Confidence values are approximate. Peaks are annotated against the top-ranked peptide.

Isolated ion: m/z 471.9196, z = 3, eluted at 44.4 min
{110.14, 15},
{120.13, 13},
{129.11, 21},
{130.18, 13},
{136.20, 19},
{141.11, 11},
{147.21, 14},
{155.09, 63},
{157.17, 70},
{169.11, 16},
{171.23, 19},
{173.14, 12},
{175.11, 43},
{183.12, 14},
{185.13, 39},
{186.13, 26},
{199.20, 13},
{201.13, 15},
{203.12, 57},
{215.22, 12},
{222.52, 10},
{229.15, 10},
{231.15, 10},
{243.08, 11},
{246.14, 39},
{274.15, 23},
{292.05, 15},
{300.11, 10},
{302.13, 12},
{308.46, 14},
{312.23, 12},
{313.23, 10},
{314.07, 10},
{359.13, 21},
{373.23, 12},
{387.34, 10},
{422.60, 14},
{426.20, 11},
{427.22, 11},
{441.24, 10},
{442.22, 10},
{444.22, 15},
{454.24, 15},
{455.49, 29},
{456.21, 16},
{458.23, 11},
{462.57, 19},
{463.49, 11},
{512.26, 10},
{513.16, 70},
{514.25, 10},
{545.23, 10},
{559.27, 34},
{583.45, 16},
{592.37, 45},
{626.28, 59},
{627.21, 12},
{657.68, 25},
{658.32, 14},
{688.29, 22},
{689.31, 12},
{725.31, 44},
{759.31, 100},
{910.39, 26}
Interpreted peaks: imm. H at 110.14; y1 at 175.11; a2 at 203.12; y2 at 312.23; y4 or y8++ at 456.21; y9++ at 512.26; y5 at 513.16; y5 isotope at 514.25; y10++ at 592.37; y6 at 626.28; y6 isotope at 627.21; y11++ at 657.68; y7 at 725.31; y8 at 910.39
Top hit: VMC[Carbamidomethyl]IK[Carbamidomethyl]VLGGSHR [probable]
Formula: C59H104N20O16S2
Calculated monoisotopic mass: 1412.7381 Da
Mass error: -0.8 ppm
Cleavages seen: 9 of 11

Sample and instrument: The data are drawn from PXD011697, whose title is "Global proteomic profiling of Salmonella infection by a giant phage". This one is from Salmonella phage SPN3US. Sample details: material: cells; medium: M9CA medium with glucose. Proteolysis: trypsin. Measurements were performed with Orbitrap Fusion Lumos as the instrument. Fragment masses are of low resolution, good to about 0.5 m/z.